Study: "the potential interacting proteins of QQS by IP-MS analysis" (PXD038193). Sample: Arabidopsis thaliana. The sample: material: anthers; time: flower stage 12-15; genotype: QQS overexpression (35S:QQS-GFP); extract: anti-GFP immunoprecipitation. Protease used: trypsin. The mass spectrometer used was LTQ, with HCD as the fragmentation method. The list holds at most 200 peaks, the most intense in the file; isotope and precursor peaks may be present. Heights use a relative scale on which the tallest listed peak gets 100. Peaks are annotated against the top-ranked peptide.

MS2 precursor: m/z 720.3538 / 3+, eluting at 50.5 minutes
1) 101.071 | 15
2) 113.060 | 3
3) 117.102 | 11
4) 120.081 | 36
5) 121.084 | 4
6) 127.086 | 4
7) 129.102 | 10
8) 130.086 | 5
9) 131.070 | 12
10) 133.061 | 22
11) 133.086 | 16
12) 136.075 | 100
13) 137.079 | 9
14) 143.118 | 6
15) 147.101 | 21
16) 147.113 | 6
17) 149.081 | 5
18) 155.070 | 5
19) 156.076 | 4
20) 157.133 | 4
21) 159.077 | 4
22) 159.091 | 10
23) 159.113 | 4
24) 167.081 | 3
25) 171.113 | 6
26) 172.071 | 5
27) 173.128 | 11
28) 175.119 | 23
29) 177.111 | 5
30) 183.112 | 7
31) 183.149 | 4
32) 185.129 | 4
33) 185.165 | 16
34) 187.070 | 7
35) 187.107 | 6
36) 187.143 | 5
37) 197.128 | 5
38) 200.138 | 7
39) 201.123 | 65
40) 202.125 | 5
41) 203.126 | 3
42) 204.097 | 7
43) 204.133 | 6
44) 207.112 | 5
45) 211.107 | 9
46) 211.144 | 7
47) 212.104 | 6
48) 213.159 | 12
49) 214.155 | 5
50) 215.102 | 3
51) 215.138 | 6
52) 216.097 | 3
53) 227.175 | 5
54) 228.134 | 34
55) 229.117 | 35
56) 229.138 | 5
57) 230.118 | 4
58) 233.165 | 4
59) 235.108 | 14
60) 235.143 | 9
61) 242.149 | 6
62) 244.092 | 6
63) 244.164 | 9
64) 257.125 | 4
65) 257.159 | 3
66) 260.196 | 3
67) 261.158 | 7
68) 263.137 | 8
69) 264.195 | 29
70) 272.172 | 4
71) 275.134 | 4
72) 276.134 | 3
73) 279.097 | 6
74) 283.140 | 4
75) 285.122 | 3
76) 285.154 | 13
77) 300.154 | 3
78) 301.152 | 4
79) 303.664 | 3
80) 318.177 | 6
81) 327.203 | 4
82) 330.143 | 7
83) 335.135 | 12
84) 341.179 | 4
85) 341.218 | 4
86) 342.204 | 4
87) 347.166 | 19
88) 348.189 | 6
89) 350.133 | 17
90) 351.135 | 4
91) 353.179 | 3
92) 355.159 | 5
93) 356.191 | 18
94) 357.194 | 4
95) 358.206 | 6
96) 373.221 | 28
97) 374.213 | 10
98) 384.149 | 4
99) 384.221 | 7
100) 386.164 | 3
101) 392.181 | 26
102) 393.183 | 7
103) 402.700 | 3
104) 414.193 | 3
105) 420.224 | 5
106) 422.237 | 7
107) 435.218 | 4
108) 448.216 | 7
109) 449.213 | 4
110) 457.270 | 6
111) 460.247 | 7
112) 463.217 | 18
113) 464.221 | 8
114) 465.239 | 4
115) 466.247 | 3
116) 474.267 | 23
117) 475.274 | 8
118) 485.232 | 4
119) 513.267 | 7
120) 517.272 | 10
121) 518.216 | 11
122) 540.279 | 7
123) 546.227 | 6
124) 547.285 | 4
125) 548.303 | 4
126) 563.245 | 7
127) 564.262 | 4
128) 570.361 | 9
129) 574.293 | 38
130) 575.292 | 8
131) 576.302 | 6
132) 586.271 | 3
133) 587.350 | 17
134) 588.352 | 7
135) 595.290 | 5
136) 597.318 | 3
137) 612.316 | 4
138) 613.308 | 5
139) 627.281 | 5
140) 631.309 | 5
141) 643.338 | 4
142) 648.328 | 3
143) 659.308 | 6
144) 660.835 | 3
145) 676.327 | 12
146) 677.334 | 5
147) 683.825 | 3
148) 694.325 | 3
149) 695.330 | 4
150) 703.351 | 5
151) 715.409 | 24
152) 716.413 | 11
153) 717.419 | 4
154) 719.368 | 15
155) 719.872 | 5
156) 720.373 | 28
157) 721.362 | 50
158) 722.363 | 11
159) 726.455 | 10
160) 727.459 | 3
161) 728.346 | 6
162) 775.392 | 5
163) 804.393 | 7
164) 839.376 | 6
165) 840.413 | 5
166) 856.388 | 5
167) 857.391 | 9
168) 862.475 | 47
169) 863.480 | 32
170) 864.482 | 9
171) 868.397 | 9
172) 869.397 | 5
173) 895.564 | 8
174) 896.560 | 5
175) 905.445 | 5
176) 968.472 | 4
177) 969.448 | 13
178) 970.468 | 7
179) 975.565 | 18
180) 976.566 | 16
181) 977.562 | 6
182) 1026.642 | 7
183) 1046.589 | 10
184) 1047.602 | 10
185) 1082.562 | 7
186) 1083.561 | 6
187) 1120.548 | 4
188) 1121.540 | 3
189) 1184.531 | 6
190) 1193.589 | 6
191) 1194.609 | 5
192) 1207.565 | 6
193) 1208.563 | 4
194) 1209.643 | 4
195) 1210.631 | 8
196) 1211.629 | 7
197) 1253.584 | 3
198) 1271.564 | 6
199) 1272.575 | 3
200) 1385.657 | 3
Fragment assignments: 175.119 is y1+ +R, 347.166 is y3+ +GD, 460.247 is y4+ +I, 517.272 is y5+ +G, 574.293 is y6+ +G, 868.397 is y8+ +M(+15.99)F, 969.448 is y9+ +T, 564.262 is y11++ +GT, 1184.531 is y12+ +G, 1271.564 is y13+ +S, 229.117 is b2+ +DL, 392.181 is b3+ +Y, 563.245 is b5+ +GN, 676.327 is b6+ +I, 775.392 is b7+ +V, 330.143 is y3-NH3+, 703.351 is y7-H2O+, 804.393 is y8-CH4SO+, 905.445 is y9-CH4SO+, 1207.565 is y13-CH4SO+, 627.281 is y13-H2O++, 683.825 is y14-H2O++, 211.107 is b2-H2O+, 659.308 is b6-NH3+, 201.123 is a2+, 216.097 is int GGT, 228.134 is int GGI, 285.154 is int GNI, 327.203 is int NIV, 335.135 is int YGN, 384.221 is int GNIV, 448.216 is int LYGN, 120.081 is Imm-F, 136.075 is Imm-Y, 121.084 is Imm-F isotope, 137.079 is Imm-Y isotope, 202.125 is a2+ isotope, 229.138 is int GGI isotope, 230.118 is b2+ isotope, 393.183 is b3+ isotope, 575.292 is y6+ isotope, 677.334 is b6+ isotope, 869.397 is y8+ isotope, 1208.563 is y13-CH4SO+ isotope, 1272.575 is y13+ isotope
Best candidate: DLYGNIVLSGGTTM(+15.99)FGGIGDR [very high, 99%]
Chemical formula: C93H147N25O32S; Monoisotopic mass: 2158.0365 Da; Bond coverage: 15 of 20; Measured neutral mass: 2158.040 Da; Residues the ladder does not order: D1-L2, G4-N5, G11-T12, M14-F15, G19-D20